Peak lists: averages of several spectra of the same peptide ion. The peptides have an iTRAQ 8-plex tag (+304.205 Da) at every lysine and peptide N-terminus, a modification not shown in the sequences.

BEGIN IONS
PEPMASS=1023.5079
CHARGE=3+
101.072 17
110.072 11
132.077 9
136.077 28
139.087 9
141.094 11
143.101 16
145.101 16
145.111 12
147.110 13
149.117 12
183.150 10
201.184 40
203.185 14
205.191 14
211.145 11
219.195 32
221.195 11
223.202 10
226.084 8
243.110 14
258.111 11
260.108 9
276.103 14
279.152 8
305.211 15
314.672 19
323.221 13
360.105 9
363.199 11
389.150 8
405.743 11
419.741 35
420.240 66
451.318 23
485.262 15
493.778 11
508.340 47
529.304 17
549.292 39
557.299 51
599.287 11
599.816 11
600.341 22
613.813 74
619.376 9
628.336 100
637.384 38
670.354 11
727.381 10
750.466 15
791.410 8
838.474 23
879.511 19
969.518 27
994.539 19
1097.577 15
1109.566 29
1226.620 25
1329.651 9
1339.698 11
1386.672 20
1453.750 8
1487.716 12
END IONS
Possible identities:
* DHAPLMQEINQTGGYN[Deamidated]DEIEGK, 99%
Protein match: ATP synthase subunit alpha (atpA, P0ABB0)
Protein's organism: Escherichia coli
Stretches of unproven order: G14-Y15
Peak identities: 101.072 Q immonium, 110.072 H immonium, 136.077 Y immonium, 183.150 internal PL-CO, 211.145 internal PL, 243.110 internal NQ, 258.111 internal QE, 260.108 internal MQ, 279.152 b2^2+, 305.211 cleaved tag, 314.672 b3^2+, 360.105 internal N[Deamidated]DE, 363.199 b4^2+, 389.150 internal MQE, 419.741 b5^2+, 420.240 b1, 451.318 y1, 485.262 b6^2+, 508.340 y2, 529.304 a2, 549.292 b7^2+, 557.299 b2, 599.287 internal PLMQE, 600.341 a3, 613.813 b8^2+, 619.376 y3-H2O, 628.336 b3, 637.384 y3, 670.354 b9^2+, 727.381 b10^2+, 750.466 y4, 791.410 b11^2+, 838.474 b5, 879.511 y5, 969.518 b6, 994.539 y6, 1097.577 b7, 1109.566 y7, 1226.620 b8, 1329.651 y9, 1339.698 b9, 1386.672 y10, 1453.750 b10, 1487.716 y11

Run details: Biological source: Escherichia coli. Fragmentation used: HCD.